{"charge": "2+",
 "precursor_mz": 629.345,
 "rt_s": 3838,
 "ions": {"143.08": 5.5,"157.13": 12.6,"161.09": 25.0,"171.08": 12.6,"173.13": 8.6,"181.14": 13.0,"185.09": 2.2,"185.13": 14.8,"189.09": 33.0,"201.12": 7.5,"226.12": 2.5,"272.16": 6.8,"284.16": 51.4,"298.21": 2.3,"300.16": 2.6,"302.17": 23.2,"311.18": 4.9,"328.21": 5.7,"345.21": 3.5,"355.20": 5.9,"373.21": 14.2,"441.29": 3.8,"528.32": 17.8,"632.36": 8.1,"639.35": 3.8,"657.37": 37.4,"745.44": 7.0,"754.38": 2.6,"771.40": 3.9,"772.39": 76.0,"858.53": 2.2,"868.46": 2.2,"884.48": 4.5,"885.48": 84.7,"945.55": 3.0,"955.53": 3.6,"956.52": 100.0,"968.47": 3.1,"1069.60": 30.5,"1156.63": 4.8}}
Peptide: TSLALDESLFR(+6)
P(correct): 99%
Molecular formula: C49[13C]6H90N14O19
Bonds covered: 10 of 10
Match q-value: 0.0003
Measured neutral mass: 1256.675 Da
Explained peaks:
y1 +R(+6): 181.14
y2 +F: 328.21
y3 +L: 441.29
y4 +S: 528.32
y5 +E: 657.37
y6 +D: 772.39
y7 +L: 885.48
y8 +A: 956.52
y9 +L: 1069.60
y10 +S: 1156.63
b2 +TS: 189.09
b3 +L: 302.17
b4 +A: 373.21
y2-NH3: 311.18
y5-H2O: 639.35
y6-H2O: 754.38
b2-H2O: 171.08
b3-H2O: 284.16
b4-H2O: 355.20
a2: 161.09
a4: 345.21
internal LA-CO: 157.13
internal SL-CO: 173.13
internal LA: 185.13
internal SL: 201.12
internal SLA: 272.16
internal LAL: 298.21
internal ALD: 300.16

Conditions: This sample is of Homo sapiens origin. Experimental condition: strain: HAP1; material: cells; dose: 5 µM; time: 4 hours; extract: diGly (ubiquitin remnant) peptide enrichment. Proteins were subjected to digestion with trypsin. The mass spectrometer used was Q Exactive Plus, with HCD as the fragmentation method.